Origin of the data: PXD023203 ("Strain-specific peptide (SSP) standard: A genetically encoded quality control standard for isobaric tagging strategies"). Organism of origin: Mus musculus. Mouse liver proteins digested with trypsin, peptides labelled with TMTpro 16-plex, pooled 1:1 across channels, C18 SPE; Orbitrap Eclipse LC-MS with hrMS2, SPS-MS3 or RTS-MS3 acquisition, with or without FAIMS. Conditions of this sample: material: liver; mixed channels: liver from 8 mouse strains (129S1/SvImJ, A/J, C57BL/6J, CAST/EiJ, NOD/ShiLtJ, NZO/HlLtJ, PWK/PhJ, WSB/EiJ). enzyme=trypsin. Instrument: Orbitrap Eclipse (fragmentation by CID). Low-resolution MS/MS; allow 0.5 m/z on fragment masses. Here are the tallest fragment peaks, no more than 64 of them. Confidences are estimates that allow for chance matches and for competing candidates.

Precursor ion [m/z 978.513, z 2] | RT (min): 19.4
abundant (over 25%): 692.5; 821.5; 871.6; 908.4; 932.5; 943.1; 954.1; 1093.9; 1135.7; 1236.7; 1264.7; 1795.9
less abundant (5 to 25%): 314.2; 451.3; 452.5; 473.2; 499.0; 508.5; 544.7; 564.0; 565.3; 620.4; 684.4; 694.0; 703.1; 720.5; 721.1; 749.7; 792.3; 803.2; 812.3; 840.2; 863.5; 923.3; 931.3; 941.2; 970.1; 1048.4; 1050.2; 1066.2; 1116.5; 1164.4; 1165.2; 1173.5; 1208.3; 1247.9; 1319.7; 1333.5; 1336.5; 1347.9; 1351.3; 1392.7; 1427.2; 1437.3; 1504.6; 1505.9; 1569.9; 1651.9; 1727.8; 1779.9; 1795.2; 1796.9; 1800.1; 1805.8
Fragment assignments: 451.3 is y1 | 508.5 is y2 | 692.5 is y4 | 821.5 is y5 | 908.4 is y6 | 1093.9 is y8 | 863.5 is b5 | 1048.4 is b7 | 1135.7 is b8 | 1264.7 is b9 | 1505.9 is b12 | 1319.7 is y10-H2O | 720.5 is a4
Sequence: (tmtpro)-QSVEDNASEPSGK(tmtpro) (0.99)
Modifications: a TMTpro tag on the N-terminus and a TMTpro tag on K13 | Elemental formula: C69[13C]14H136N18[15N]4O31 | Monoisotopic mass: 1955.0093 Da | Bond coverage: 6 of 12 | Source protein: Molybdopterin synthase catalytic subunit (Mocs2, Q9Z223) | Location: 22-34 | Organism: Mus musculus | Neutral mass: 1955.011 Da | Order taken from the database: Q1-D5, N6-A7, P10-S11